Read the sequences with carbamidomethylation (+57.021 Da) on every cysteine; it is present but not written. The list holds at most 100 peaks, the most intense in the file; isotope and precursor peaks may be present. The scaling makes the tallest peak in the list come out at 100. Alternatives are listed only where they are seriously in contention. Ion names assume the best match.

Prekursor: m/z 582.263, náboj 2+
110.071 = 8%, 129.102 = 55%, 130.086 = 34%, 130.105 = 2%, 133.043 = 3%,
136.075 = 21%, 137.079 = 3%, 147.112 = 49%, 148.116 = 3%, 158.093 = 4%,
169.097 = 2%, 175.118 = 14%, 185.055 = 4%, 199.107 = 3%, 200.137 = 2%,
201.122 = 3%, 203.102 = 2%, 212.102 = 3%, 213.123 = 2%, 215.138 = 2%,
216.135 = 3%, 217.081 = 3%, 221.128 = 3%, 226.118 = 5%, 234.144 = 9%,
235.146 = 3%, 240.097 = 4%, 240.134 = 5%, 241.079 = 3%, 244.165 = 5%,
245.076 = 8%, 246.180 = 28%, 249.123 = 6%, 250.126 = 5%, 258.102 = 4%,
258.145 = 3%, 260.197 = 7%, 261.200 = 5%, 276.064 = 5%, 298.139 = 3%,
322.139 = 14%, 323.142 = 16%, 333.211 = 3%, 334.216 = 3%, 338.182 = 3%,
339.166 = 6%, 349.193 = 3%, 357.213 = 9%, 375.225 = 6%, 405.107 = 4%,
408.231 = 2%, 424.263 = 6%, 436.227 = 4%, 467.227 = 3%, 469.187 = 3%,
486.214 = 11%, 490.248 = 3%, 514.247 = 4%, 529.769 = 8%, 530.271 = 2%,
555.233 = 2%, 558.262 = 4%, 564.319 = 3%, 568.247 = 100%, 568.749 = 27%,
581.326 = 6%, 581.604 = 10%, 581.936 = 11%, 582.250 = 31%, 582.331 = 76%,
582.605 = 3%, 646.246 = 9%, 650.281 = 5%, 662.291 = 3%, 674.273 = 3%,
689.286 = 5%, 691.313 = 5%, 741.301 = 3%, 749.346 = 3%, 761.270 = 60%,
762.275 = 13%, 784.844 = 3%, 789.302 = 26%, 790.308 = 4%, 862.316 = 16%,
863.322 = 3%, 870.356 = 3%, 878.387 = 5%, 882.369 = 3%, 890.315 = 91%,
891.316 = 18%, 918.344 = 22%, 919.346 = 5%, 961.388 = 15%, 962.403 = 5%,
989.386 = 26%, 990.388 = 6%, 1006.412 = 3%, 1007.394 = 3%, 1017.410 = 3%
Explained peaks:
| m/z | ion |
|---|---|
| 147.112 | y1 +K |
| 246.180 | y2 +V |
| 375.225 | y3 +E |
| 490.248 | y4 +D |
| 650.281 | y5 +C |
| 749.346 | y6 +V |
| 514.247 | b4 |
| 674.273 | b5 +C |
| 789.302 | b6 +D |
| 918.344 | b7 +E |
| 1017.410 | b8 +V |
| 129.102 | y1-H2O |
| 130.086 | y1-NH3 |
| 357.213 | y3-H2O |
| 405.107 | CDE internal |
| 133.043 | immonium C(cam) |
| 130.105 | y1-H2O 13C |
| 148.116 | y1 13C |
| 790.308 | b6 13C |
| 919.346 | b7 13C |
Leading candidate: M(+15.99)RE(-18.01)VCDEVK 0.75
Neutral mass: 1162.511 Da

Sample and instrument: The material is from Homo sapiens. Recorded for this sample: strain: HEK293T; material: cells; genotype: control vector; treatment: control (empty vector); extract: anti-Flag immunoprecipitation. The proteins were cleaved with trypsin. Acquisition details: instrument Orbitrap Fusion Lumos, fragmentation HCD.